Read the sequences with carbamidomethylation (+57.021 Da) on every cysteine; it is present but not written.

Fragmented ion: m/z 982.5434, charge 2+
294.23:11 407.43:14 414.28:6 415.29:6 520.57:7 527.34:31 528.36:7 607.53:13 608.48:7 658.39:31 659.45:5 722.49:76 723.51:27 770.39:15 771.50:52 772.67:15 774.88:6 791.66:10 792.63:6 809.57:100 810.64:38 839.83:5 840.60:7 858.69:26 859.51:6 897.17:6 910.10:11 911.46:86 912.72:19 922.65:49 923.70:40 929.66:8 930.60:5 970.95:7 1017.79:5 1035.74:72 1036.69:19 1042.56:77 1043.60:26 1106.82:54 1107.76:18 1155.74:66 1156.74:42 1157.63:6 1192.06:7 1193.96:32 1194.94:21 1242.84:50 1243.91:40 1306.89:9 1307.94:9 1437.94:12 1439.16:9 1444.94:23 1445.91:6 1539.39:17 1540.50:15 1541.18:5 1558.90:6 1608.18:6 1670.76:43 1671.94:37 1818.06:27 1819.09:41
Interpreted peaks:
- y2 +FK, 294.23
- y3 +L, 407.43
- y4 +L, 520.57
- y5 +S, 607.53
- y6 +D, 722.49
- y7 +S, 809.57
- y8 +I, 922.65
- y9 +I, 1035.74
- y10 +A, 1106.82
- y11 +S, 1193.96
- y12 +L, 1306.89
- y13 +M, 1437.94
- y15 +GL, 1608.18
- b4, 414.28
- b5 +L, 527.34
- b6 +M, 658.39
- b7 +L, 771.50
- b8 +S, 858.69
- b9 +A, 929.66
- b10 +I, 1042.56
- b11 +I, 1155.74
- b12 +S, 1242.84
- b14 +DS, 1444.94
- b17 +LLF, 1818.06
- y9-H2O, 1017.79
- b8-H2O, 840.60
- b5 isotope, 528.36
- b6 isotope, 659.45
- y6 isotope, 723.51
- b7 isotope, 772.67
- y7 isotope, 810.64
- b8 isotope, 859.51
- b9 isotope, 930.60
- y9 isotope, 1036.69
- b10 isotope, 1043.60
- y10 isotope, 1107.76
- b11 isotope, 1156.74
- y11 isotope, 1194.94
- b12 isotope, 1243.91
- y12 isotope, 1307.94
- b14 isotope, 1445.91
Possible peptides:
  (carb)-EIAGLMLSAIISDSLLFK [very likely]
Mods: carbamylation on the N-terminus; Formula: C89H150N20O27S; Theoretical neutral mass: 1963.0700 Da; Explained intensity: 74%; Cleavages seen: 15 of 17; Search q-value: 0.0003; From protein: Manganese-dependent inorganic pyrophosphatase (ppaC, P37487); Species: Bacillus subtilis

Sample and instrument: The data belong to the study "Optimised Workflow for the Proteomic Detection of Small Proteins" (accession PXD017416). Source organism: Bacillus subtilis subsp. subtilis str. 168. Experimental condition: strain: 168 trp+; material: cells; extract: Lys-C digest; method: LTQ Orbitrap Elite, CID. MS/MS fragmentation: CID. Expect fragment mass errors of up to 0.5 m/z.